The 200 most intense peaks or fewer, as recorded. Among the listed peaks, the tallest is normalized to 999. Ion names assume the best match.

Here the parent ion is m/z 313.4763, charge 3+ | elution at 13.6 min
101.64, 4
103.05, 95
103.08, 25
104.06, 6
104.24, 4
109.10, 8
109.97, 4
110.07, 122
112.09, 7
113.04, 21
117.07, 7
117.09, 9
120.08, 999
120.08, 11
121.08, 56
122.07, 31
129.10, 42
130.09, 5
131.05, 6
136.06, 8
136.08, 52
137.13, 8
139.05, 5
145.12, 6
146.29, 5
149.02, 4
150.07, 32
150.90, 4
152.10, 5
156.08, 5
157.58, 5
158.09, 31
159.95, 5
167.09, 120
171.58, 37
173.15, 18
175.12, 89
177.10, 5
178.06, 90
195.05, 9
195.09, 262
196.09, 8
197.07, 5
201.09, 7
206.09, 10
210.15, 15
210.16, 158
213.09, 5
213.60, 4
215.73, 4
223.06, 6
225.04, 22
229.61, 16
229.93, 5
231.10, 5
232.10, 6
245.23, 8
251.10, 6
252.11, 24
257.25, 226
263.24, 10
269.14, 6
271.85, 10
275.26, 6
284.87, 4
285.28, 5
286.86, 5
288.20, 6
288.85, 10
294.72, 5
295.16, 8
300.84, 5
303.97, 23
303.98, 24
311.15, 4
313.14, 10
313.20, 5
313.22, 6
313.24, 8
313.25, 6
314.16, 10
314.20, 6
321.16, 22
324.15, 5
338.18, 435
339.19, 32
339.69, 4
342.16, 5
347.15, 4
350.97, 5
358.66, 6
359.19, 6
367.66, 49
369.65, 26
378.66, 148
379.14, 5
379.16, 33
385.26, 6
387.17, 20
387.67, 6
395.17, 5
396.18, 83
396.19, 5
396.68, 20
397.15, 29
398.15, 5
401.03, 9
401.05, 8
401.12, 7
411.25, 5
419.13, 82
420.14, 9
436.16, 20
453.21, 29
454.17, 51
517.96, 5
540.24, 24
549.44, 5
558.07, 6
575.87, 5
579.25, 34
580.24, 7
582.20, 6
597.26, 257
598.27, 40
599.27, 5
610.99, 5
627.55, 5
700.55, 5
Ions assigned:
120.08 F immonium
338.18 y2
195.09 GH internal
597.26 y5
110.07 H immonium
167.09 GH-CO internal
175.12 y1
396.18 y7++
121.08 F immonium isotope
136.08 Y immonium
367.66 y6++
598.27 y5 isotope
171.58 b3++
579.25 y5-H2O
339.19 y2 isotope
158.09 y1-NH3
453.21 y3
397.15 HGSD internal
540.24 y4
252.11 GHG internal
321.16 y2-NH3
387.17 y7-H2O++
396.68 y7++ isotope
196.09 GH internal isotope
112.09 R-NH3 immonium
580.24 y5-NH3
387.67 y7-H2O++ isotope
358.66 y6-H2O++
177.10 a2
342.16 b3
599.27 y5 2nd isotope
324.15 b3-H2O
398.15 HGSD internal isotope
Plausible peptides:
- FGHGSDYR 99%
Modified residues: none; Formula: C41H55N13O13; Calculated monoisotopic mass: 937.4042 Da; Mass error: +3.0 ppm; Intensity explained: 64%; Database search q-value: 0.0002; Protein: SAFB-like transcription modulator (Sltm, Q8CH25); Position in protein: 754-761; Stretches of unproven order: none

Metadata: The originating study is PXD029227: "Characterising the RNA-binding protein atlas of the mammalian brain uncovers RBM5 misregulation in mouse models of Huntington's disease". organism=Mus musculus. The study develops brain-pCLAP, a UV cross-linking and oligo(dT) pull-down workflow that identifies RNA-binding proteins and their RNA-binding regions in mouse brain. In these runs, one hemisphere of each wild-type mouse brain was UV cross-linked and the other was left un-cross-linked as background control. Four mice were used. Sample conditions: material: brain hemisphere dissociated cells; genotype: wild type (R6/2 littermate); treatment: UV cross-linked (254 nm); extract: oligo(dT) pull-down of RNA-bound peptides; method: Q Exactive HF, C18 nanoLC, DDA. The protease used was trypsin. The fragments were produced by HCD.